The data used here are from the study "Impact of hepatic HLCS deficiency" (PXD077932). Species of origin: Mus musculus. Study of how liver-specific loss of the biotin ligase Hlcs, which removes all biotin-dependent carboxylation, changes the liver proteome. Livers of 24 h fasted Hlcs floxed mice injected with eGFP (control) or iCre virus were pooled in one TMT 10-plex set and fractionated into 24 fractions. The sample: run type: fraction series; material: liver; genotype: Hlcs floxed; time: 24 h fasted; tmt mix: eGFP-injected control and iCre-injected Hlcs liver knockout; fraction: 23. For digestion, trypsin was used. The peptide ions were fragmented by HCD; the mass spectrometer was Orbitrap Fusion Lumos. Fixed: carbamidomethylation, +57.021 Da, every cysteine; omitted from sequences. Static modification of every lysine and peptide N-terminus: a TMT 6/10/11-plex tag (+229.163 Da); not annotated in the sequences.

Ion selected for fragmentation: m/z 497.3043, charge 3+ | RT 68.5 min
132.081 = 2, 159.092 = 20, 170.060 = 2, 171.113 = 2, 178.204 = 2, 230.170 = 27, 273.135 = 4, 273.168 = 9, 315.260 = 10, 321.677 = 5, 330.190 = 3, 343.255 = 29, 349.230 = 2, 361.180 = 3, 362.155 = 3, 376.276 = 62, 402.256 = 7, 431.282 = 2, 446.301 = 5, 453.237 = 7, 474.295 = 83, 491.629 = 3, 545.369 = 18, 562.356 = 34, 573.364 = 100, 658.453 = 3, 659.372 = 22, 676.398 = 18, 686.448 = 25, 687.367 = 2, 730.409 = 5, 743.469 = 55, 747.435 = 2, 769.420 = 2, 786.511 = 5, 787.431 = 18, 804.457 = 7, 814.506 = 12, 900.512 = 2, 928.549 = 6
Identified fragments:
376.276 y1+
562.356 y2+
676.398 y3+
747.435 y4+
804.457 y5+
343.255 b1+
474.295 b2+
573.364 b3+
686.448 b4+
743.469 b5+
814.506 b6+
928.549 b7+
273.168 y2-NH3++
659.372 y3-NH3+
330.190 y3-NH3++
730.409 y4-NH3+
787.431 y5-NH3+
900.512 y6-NH3+
315.260 a1+
446.301 a2+
545.369 a3+
658.453 a4+
786.511 a6+
491.629 precursor-NH3+++
171.113 int(LG)
159.092 Imm-W
230.170 cleaved tag
Putative IDs: {"IMVLGANWK": 0.99}
Precursor mass error: +1.2 ppm; Intensity explained: 93%; Cleavages seen: 8 of 8; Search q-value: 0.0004; Protein match: SEC14-like protein 2 (Sec14l2, Q99J08); Protein's organism: Mus musculus; Observed mass: 1488.891 Da; Stretches of unproven order: none